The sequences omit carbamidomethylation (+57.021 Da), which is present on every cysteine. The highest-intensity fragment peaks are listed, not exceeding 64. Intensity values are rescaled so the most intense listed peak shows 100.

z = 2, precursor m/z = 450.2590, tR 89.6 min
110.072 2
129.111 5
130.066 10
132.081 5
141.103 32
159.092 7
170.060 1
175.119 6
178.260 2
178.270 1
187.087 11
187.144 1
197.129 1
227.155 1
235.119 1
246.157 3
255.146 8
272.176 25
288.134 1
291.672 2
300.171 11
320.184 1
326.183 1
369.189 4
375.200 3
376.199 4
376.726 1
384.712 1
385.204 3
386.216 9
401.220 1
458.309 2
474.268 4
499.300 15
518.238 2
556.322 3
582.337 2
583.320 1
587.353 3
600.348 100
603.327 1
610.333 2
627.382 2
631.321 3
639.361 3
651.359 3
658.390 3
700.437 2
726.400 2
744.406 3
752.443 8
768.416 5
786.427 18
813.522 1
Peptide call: LWTINPR
Certainty: 0.99
Lower-ranked matches: n/a
Modifications: none; Formula: C42H66N12O10; Monoisotopic mass: 898.5025 Da; Intensity explained: 62%; Bonds covered: 6 of 6; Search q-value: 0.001; Neutral mass: 898.503 Da; Stretches of unproven order: none
What each peak is:
  159.092 imm(W)
  175.119 y1
  255.146 y2-NH3
  272.176 y2
  288.134 internal WT
  291.672 y5-H2O(2+)
  300.171 b2
  369.189 y3-NH3
  384.712 y6-H2O(2+)
  385.204 y6-NH3(2+)
  386.216 y3
  401.220 b3
  499.300 y4
  582.337 y5-H2O
  583.320 y5-NH3
  600.348 y5
  610.333 b5-H2O
  768.416 y6-H2O
  786.427 y6

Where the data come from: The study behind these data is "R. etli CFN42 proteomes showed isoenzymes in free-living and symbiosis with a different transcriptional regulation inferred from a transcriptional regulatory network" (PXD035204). Sample organism: Rhizobium etli CFN 42. Cells lysed in urea/CHAPS, reduced, alkylated with IAA, ethanol-precipitated, lysines chemically acetylated, trypsin-digested, SDC removed; nano-LC-MS/MS on Orbitrap, MaxQuant label-free identification. The sample: strain: CFN42; material: free-living cells; setting: free-living culture; time: 6 h growth; medium: minimal medium with ammonium chloride and succinate. The sample was digested using trypsin. Instrument: LTQ; fragmentation: HCD.